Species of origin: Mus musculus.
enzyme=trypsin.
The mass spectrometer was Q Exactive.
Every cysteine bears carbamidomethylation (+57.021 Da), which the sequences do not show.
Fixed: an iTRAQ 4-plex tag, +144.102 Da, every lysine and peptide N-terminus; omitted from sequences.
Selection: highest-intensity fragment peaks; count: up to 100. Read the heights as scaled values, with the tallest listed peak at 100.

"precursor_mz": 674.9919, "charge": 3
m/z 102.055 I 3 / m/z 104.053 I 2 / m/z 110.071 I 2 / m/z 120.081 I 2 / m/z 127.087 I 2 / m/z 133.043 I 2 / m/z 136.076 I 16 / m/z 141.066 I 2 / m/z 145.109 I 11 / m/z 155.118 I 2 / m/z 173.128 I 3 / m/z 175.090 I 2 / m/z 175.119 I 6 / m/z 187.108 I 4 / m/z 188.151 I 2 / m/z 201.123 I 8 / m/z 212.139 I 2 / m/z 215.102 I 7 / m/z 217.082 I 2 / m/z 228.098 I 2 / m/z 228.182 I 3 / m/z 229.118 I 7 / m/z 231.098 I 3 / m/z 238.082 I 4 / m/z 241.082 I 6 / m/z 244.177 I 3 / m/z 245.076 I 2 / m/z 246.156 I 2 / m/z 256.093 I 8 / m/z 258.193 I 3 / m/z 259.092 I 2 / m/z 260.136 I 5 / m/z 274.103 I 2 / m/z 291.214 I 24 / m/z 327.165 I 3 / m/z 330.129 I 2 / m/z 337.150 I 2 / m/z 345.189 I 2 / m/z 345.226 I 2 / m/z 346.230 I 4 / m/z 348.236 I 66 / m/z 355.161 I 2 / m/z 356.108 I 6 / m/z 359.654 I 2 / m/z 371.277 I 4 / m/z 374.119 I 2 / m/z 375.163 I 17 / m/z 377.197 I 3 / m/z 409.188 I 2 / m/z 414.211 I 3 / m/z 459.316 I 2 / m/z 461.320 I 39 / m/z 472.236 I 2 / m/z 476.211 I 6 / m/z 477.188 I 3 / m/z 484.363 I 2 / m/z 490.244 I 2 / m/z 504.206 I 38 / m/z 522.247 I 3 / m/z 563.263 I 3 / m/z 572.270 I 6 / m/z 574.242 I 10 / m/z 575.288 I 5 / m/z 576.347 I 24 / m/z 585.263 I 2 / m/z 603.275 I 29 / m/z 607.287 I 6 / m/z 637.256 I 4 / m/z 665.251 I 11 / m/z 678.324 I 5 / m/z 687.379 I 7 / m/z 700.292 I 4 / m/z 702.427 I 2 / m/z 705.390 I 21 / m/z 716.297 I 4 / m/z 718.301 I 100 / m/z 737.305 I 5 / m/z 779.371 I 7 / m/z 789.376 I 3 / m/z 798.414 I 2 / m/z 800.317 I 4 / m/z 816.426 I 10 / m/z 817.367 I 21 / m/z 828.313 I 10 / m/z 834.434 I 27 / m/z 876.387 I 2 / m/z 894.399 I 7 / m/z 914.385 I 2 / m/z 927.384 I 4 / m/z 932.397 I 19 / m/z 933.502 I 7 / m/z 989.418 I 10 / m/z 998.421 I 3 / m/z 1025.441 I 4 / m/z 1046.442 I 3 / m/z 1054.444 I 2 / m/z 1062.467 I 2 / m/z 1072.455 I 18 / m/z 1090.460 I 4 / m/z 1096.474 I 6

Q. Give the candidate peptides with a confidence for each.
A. DDEVDVDGTVEEDLGK 99%

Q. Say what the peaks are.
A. 718.30 b5; 348.24 y2; 461.32 y3; 504.21 b3; 603.28 b4; 834.43 y6; 291.21 y1; 576.35 y4; 817.37 b6; 705.39 y5; 932.40 b7; 1072.46 b9-18; 375.16 b2; 145.11 intact tag; 816.43 y6-18; 989.42 b8; 256.09 DGT-18 internal; 201.12 TV internal; 687.38 y5-18; 933.50 y7; 215.10 VD internal; 229.12 EV internal; 241.08 EE-18 internal; 356.11 EED-18 internal; 476.21 a3; 260.14 b1; 700.29 b5-18; 1090.46 b9; 187.11 VD-28 internal; 173.13 TV-28 internal; 789.38 a6; 102.06 Imm-E; 231.10 EE-28 internal; 259.09 EE internal; 330.13 DVD internal; 374.12 EED internal; 245.08 DE internal; 585.26 b4-18; 217.08 DE-28 internal; 1062.47 a9; 914.39 b7-18; 274.10 DGT internal